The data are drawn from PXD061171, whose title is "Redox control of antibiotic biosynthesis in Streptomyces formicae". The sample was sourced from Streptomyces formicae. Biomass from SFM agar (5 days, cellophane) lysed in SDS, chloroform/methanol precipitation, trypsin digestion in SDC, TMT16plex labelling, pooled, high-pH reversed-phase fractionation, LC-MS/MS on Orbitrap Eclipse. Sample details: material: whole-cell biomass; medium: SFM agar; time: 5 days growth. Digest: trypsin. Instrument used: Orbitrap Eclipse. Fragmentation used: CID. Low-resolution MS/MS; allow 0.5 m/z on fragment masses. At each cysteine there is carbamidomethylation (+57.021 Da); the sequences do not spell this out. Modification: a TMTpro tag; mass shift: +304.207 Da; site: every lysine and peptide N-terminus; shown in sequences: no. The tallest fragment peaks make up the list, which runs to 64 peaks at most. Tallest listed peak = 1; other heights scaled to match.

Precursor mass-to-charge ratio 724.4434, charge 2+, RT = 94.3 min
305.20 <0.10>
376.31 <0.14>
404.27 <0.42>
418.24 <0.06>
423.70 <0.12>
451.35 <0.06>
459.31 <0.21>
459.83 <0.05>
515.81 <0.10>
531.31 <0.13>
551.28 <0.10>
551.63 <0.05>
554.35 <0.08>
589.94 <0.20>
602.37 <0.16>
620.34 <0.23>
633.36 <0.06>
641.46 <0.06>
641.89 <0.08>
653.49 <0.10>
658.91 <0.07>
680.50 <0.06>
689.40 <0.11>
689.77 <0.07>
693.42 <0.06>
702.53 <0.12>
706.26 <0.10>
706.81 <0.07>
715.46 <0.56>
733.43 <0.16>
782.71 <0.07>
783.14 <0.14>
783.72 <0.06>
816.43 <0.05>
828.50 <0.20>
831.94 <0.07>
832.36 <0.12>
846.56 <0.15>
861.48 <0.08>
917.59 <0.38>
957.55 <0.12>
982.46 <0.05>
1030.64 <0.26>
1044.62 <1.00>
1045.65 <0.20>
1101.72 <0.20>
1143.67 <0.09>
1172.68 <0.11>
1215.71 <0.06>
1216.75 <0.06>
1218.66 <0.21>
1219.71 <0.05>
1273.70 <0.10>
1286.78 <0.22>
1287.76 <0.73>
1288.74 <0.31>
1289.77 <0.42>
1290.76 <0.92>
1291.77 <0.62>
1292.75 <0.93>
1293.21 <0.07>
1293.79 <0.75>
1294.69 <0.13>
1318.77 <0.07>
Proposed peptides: {"VSELLALAATR": "almost certain, 99%"}
PTMs: only the fixed ones
Formula: C58[13C]7H115N15[15N]2O19
Precursor mass error: -0.6 ppm
Matched intensity: 31%
Protein: Mycothiol-dependent maleylpyruvate isomerase metal-binding domain-containing protein (KY5_4582, A0A291QCT6)
What each peak is: 376.31 (a1); 404.27 (b1); 418.24 (y4); 531.31 (y5); 602.37 (y6 or b3-H2O); 620.34 (b3); 733.43 (b4); 828.50 (y8); 846.56 (b5); 917.59 (b6); 957.55 (y9); 1030.64 (b7); 1044.62 (y10); 1045.65 (y10 iso1); 1101.72 (b8); 1172.68 (b9); 1273.70 (b10)